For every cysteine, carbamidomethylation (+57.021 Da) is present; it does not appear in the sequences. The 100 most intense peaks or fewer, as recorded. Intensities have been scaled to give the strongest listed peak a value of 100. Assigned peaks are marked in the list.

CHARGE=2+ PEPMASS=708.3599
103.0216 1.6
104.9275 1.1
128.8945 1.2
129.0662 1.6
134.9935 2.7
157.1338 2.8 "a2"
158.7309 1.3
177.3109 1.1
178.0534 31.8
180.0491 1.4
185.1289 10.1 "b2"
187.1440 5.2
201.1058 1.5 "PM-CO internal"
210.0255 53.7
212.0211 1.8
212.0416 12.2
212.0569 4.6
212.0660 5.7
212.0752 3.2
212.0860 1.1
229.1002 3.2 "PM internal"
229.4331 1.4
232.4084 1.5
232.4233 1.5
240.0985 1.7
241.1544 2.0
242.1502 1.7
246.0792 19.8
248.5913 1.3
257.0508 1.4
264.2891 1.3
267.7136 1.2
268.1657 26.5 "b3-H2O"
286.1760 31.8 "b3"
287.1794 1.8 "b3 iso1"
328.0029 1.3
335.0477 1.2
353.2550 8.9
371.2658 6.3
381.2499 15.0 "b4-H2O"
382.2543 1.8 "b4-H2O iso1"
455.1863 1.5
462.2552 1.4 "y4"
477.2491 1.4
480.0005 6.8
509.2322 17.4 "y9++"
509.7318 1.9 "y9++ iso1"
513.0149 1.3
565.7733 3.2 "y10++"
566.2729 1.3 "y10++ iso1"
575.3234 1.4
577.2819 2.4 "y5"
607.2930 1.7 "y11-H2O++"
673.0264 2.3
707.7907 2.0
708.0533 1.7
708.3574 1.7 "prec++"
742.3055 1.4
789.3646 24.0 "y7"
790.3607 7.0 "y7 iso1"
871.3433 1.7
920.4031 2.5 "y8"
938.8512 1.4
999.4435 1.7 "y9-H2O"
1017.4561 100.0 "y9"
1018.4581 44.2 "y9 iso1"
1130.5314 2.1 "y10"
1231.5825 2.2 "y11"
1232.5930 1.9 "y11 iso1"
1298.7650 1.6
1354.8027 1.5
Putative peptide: LATLPMPDDSVEK 99%
Mods: none
Molecular formula: C61H102N14O22S
Theoretical neutral mass: 1414.7014 Da
Taxon: Homo sapiens
Residues whose order the peaks leave open: L1-A2, P7-D8, S10-K13

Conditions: Species: Homo sapiens. Sample conditions: strain: U2OS; material: cells; method: Q Exactive HF; fraction: F1. Enzyme used for proteolysis: trypsin. Peptides were fragmented with HCD.